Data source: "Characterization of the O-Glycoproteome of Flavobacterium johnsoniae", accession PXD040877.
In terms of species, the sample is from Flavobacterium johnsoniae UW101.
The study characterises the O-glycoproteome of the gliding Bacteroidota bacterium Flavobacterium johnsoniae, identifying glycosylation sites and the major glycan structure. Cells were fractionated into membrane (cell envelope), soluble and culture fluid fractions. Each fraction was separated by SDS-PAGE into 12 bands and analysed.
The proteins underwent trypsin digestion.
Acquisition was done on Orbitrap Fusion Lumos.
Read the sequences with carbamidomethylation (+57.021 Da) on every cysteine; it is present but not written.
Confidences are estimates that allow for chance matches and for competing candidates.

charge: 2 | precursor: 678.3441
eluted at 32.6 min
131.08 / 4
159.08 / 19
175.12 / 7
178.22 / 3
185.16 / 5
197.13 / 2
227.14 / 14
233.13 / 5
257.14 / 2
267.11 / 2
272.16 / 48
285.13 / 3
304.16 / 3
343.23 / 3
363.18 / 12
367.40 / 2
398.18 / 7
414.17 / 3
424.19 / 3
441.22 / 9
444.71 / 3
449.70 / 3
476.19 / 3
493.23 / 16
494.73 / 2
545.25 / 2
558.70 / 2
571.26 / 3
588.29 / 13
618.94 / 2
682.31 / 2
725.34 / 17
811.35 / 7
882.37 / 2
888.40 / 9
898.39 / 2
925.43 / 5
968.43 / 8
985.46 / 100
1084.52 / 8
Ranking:
1. SALVPYHFHER 99%
Modified residues: none; Molecular formula: C63H90N18O16; Calculated mass: 1354.6782 Da; Share of listed intensity explained: 85%; Bonds covered: 9 of 10; Source protein: Transporter (Fjoh_5008, A5F9W0); Organism: Flavobacterium johnsoniae; Cleavage: one end was not made by the enzyme; Residues the ladder does not order: S1-A2
Ion assignments: {"y7": 985.46, "b3": 272.16, "b2": 159.08, "y5": 725.34, "y7++": 493.23, "y4": 588.29, "y5++": 363.18, "y3": 441.22, "y6": 888.40, "y7-NH3": 968.43, "y8": 1084.52, "y1": 175.12, "internal-PYHFHE": 811.35, "internal-PYH": 398.18, "a2": 131.08, "y6++": 444.71, "y3-NH3": 424.19, "internal-HF": 285.13, "y2": 304.16, "y4-NH3": 571.26, "internal-FHE": 414.17, "internal-VP": 197.13, "internal-PYHF": 545.25, "internal-HE": 267.11, "internal-HF-CO": 257.14, "internal-PYHFH": 682.31}